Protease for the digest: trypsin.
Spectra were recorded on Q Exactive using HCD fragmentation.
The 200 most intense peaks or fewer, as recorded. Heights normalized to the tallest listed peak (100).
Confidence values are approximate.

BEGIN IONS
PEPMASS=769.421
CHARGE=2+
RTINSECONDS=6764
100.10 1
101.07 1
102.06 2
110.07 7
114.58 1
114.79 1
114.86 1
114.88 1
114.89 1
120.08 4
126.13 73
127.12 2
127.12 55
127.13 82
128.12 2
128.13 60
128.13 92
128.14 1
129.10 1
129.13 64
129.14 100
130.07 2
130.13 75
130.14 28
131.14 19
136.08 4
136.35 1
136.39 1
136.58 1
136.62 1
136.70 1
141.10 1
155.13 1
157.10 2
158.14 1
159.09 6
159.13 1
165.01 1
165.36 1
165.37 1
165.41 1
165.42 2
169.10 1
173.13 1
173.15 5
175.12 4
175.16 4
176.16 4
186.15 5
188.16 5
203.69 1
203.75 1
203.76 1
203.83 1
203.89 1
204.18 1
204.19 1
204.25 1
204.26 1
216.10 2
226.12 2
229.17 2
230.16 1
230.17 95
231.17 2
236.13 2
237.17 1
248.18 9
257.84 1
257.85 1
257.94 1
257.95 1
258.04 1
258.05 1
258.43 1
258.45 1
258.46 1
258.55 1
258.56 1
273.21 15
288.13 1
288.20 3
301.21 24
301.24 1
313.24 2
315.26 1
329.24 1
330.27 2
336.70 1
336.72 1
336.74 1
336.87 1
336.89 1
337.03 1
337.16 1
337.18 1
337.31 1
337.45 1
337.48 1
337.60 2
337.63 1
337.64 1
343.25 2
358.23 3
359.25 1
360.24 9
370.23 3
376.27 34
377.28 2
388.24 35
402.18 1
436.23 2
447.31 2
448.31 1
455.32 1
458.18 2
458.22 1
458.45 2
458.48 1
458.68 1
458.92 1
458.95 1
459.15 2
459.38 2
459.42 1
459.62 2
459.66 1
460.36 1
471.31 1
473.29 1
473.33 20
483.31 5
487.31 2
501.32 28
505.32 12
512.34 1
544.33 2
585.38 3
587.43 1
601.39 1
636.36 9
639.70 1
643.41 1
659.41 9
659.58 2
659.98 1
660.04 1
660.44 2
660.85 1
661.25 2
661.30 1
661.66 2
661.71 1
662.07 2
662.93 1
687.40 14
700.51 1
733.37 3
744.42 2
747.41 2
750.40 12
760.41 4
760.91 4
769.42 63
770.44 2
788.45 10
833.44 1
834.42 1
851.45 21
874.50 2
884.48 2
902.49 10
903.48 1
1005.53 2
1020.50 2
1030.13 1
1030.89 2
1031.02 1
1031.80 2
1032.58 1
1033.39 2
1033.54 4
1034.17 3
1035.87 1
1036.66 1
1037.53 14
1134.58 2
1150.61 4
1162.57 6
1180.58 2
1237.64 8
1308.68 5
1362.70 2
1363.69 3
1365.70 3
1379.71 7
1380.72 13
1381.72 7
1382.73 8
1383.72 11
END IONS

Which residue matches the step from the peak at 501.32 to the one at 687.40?
A residue mass of 186.08, that of tryptophan (W), matches the observed gap of 186.08.

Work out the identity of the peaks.
- 376.27: y1 +K(tmt)
- 505.32: y2 +E
- 636.36: y3 +M
- 750.40: y4 +N
- 851.45: y5 +T
- 1037.53: y6 +W
- 1150.61: y7 +L
- 1237.64: y8 +S
- 301.21: b1 +(tmt)-A
- 388.24: b2 +S
- 501.32: b3 +L
- 687.40: b4 +W
- 788.45: b5 +T
- 902.49: b6 +N
- 1162.57: b8 +ME
- 359.25: y1-NH3
- 487.31: y2-H2O
- 733.37: y4-NH3
- 833.44: y5-H2O
- 834.42: y5-NH3
- 1020.50: y6-NH3
- 370.23: b2-H2O
- 483.31: b3-H2O
- 884.48: b6-H2O
- 273.21: a1
- 360.24: a2
- 473.33: a3
- 659.41: a4
- 874.50: a6
- 1134.58: a8
- 760.91: prec-NH3++
- 769.42: prec++
- 216.10: internal-TN
- 288.13: internal-WT
- 402.18: internal-WTN
- 102.06: imm(E)
- 159.09: imm(W)
- 230.17: intact tag
- 126.13: tag reporter
- 127.12: tag reporter
- 127.12: tag reporter
- 127.13: tag reporter
- 128.12: tag reporter
- 128.13: tag reporter
- 128.13: tag reporter
- 128.14: tag reporter
- 129.13: tag reporter
- 129.14: tag reporter
- 130.13: tag reporter
- 130.14: tag reporter
- 131.14: tag reporter
- 231.17: intact tag iso1
- 377.28: y1 iso1

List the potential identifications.
(tmt)-ASLWTNMEK(tmt)
Estimated confidence: 0.90